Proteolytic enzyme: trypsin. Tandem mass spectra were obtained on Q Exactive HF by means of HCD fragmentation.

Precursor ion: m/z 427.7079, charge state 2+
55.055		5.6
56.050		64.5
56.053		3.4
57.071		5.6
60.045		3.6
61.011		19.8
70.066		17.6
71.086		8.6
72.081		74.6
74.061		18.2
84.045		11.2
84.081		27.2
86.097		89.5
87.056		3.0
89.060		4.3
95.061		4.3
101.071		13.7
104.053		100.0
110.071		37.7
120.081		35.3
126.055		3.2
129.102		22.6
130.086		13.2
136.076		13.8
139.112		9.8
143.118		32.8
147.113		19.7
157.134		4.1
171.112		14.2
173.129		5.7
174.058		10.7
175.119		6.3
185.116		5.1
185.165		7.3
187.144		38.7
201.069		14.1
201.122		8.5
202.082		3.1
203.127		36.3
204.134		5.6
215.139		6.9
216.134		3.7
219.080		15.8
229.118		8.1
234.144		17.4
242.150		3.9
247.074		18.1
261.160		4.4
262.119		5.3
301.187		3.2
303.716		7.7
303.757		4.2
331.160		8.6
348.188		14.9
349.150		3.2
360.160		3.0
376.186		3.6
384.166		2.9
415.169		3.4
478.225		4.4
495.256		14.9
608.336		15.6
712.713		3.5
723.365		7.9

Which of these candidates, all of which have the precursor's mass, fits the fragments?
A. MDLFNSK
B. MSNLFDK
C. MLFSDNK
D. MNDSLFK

The answer is A.

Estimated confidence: almost certain, 99%
Matched peaks:
mz,ion
104.053,Imm-M
86.097,Imm-L/I
120.081,Imm-F
84.081,Imm-K-NH3
129.102,y1-H2O+
147.113,y1+
247.074,b2+
234.144,y2+
219.080,a2+
608.336,y5+
348.188,y3+
495.256,y4+
130.086,y1-NH3+
331.160,y3-NH3+
723.365,y6+
478.225,y4-NH3+
216.134,y2-H2O+
60.045,Imm-S
376.186,internal DLF
349.150,internal FNS
87.056,Imm-N
360.160,b3+